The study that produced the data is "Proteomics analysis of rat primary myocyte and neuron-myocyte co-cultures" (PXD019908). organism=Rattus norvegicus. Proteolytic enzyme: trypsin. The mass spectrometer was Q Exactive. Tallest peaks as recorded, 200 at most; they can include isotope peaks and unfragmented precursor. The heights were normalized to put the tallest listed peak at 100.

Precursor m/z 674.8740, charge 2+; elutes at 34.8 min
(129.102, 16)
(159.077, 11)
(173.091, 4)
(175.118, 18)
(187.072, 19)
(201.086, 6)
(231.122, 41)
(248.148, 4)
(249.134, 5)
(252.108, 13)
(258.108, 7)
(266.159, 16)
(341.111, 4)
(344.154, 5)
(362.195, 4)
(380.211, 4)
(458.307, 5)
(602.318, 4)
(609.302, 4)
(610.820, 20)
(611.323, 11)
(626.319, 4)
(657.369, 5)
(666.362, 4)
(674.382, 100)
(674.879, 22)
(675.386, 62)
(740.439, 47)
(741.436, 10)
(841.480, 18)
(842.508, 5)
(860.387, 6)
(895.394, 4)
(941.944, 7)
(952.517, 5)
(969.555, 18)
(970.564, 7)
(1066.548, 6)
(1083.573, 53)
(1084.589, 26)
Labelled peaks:
y1 175.118
y4 458.307
y7 740.439
y8 841.480
y9 969.555
y10 1083.573
y11^2 610.820
b2 266.159
b3 380.211
b5 609.302
y9-17 952.517
y10-17 1066.548
y11-17^2 602.318
b2-18 248.148
b2-17 249.134
b3-18 362.195
parent-17^2 666.362
internal-HN 252.108
internal-NQT 344.154
y11^2 M+1 611.323
y7 M+1 741.436
y9 M+1 970.564
Potential peptides:
- KHNQTPGQVALR, secure
Mods: none; Elemental formula: C57H97N21O17; Mass error: -2.7 ppm; Explained intensity: 45%; Bonds covered: 7 of 11